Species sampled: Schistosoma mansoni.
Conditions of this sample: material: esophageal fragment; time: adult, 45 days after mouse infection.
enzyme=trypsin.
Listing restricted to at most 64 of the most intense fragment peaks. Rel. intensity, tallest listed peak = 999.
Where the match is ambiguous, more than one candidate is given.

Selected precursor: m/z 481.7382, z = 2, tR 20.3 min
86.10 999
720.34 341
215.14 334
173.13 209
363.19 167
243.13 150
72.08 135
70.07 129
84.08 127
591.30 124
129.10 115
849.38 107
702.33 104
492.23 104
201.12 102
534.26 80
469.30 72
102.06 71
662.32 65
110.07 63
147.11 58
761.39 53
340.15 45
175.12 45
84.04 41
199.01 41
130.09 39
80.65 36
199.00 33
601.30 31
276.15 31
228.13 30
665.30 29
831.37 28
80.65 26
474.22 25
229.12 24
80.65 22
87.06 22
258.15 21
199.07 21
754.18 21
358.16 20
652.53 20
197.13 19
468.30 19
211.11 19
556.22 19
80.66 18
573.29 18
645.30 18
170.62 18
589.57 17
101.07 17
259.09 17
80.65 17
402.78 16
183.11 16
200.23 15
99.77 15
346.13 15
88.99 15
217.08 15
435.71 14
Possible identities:
#1 LEEVESEK (confidence 0.99)
Formula: C40H67N9O18
Theoretical neutral mass: 961.4604 Da
Mass error: +1.5 ppm
Share of listed intensity explained: 73%
Bond coverage: 7 of 7
Source protein: Spectrin alpha chain (A0A5K4F8H0)
Location: 1105-1112
Organism: Schistosoma mansoni
Measured neutral mass: 961.462 Da
Order not shown by the fragments: none
Assignments: immonium V 72.08, immonium E-H2O 84.04, immonium K-NH3 84.08, immonium L/I 86.10, immonium E 102.06, y1-H2O 129.10, y1-NH3 130.09, y1 147.11, internal-ES-H2O 199.07, internal-EV-CO 201.12, internal-EV-H2O 211.11, a2 215.14, internal-ES 217.08, internal-EV 229.12, b2 243.13, y2-H2O 258.15, internal-EE 259.09, y2 276.15, internal-EEV-H2O 340.15, internal-ESE 346.13, internal-EEV 358.16, y3 363.19, y4-H2O 474.22, y4 492.23, y5-H2O 573.29, y5 591.30, y6-H2O 702.33, y6 720.34, y7-H2O 831.37, y7 849.38